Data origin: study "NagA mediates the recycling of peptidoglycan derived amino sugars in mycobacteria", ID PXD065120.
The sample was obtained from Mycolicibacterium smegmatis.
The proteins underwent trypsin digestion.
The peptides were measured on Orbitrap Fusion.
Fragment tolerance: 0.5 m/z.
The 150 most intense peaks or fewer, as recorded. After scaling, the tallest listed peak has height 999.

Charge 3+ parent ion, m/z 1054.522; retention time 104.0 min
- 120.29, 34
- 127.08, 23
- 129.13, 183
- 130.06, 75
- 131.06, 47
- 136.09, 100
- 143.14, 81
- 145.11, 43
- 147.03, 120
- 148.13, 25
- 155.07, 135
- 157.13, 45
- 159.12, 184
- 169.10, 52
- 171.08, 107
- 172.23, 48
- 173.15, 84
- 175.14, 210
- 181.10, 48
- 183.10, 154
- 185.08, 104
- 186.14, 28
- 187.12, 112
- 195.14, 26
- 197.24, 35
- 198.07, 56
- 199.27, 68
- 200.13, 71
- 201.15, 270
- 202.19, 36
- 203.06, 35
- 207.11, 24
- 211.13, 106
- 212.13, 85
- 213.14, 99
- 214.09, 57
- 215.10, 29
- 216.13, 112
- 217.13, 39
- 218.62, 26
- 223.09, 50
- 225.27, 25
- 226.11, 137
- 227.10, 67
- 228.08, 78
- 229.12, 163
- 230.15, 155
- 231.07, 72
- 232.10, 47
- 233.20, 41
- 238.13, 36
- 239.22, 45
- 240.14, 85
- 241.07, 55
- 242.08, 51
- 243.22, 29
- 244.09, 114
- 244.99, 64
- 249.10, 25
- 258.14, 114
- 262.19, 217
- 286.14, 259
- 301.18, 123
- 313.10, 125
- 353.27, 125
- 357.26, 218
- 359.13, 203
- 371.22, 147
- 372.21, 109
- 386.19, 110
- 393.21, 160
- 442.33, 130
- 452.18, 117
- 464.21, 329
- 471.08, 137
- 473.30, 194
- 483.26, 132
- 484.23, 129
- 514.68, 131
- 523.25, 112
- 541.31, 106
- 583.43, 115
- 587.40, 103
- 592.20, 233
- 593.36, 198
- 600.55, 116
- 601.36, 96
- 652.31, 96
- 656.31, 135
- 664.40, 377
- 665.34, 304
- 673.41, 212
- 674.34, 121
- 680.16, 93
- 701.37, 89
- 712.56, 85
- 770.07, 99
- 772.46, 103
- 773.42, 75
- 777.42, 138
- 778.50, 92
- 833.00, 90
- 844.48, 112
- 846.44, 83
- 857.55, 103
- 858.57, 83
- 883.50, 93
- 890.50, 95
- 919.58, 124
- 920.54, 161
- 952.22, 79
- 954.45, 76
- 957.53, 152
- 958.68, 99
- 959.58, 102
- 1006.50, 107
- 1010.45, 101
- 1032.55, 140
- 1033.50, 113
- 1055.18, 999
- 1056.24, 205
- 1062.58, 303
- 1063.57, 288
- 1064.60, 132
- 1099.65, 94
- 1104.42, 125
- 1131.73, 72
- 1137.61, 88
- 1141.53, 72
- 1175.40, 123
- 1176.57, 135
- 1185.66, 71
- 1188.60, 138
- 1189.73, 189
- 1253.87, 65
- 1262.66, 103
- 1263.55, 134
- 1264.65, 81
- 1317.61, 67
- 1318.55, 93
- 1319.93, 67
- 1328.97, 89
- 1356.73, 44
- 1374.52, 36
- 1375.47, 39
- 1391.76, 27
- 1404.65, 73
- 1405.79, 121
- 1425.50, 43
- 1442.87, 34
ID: EVETKEQIAATAGISAGDQSIGDLIAEAMDK (near certain, 99%)
Modified residues: none; Elemental formula: C132H221N35O52S; Share of listed intensity explained: 19%; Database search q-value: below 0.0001; Protein: Chaperonin GroEL 2 (groEL2, A0QQU5); Protein positions: 136-166; Species: Mycolicibacterium smegmatis; Observed mass: 3160.544 Da; Residues whose order the peaks leave open: E1-V2, E3-K5, E6-Q7, T11-Q19, S20-I21, G22-D23, A26-E27
Ion assignments: 129.13 y(1)-H2O; 147.03 y(1); 197.24 y(3)^2+; 201.15 a(2); 211.13 b(2)-H2O; 229.12 b(2); 262.19 y(2); 393.21 y(3); 464.21 y(4); 587.40 b(5); 664.40 y(6); 777.42 y(7); 844.48 b(7); 890.50 y(8); 957.53 b(8); 958.68 b(8) 13C; 1062.58 y(10); 1099.65 b(10); 1262.66 y(12)